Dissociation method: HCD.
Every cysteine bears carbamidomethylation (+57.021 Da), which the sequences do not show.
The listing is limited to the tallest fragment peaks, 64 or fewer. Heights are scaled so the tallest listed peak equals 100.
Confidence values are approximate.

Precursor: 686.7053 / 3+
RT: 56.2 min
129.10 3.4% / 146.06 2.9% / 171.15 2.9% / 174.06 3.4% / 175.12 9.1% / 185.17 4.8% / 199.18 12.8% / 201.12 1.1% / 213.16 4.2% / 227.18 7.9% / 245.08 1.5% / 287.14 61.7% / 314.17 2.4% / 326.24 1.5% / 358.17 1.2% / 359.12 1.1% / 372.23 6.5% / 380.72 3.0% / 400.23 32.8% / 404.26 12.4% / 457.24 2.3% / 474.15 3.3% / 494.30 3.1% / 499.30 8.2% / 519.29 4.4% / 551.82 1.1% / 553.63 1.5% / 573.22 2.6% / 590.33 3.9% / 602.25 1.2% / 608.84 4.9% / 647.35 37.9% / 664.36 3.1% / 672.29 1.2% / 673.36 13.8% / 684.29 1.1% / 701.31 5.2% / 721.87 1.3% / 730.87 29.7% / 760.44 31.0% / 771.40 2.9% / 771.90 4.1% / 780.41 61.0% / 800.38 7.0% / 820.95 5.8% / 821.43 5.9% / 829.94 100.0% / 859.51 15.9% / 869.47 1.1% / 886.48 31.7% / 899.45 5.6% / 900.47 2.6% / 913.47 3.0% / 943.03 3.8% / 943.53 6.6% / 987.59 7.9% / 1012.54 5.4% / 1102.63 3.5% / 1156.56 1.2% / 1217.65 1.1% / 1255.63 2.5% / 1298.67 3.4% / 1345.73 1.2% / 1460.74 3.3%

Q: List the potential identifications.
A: (+42.01)-MLIVVDENDKVIGADTKR - 99%

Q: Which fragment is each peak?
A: y15 2+ (829.94), b2 (287.14), y14 2+ (780.41), y6 (647.35), b3 (400.23), y16 2+ (886.48), y7 (760.44), y13 2+ (730.87), y8 (859.51), y12 2+ (673.36), internal LI-CO (199.18), y3 (404.26), y1 (175.12), b4 (499.30), internal LI (227.18), y9 (987.59), y17 2+ 13C (943.53), a3 (372.23), y15-NH3 2+ (821.43), y11 2+ (608.84), internal IV-CO (185.17), y4 (519.29), internal IV (213.16), y14-NH3 2+ (771.90), y5 (590.33), y17 2+ (943.03), y10 (1102.63), b11 (1298.67), b1 (174.06), y13 (1460.74), internal DEND (474.15), y9 2+ (494.30), y12-H2O 2+ (664.36), y7 2+ (380.72), a1 (146.06), y14-H2O 2+ (771.40), internal VVD (314.17), internal NDKV (457.24), y15 3+ (553.63), internal LIV (326.24), internal DE (245.08), y13-H2O 2+ (721.87), internal NDK (358.17), y10 2+ (551.82), internal DEN (359.12)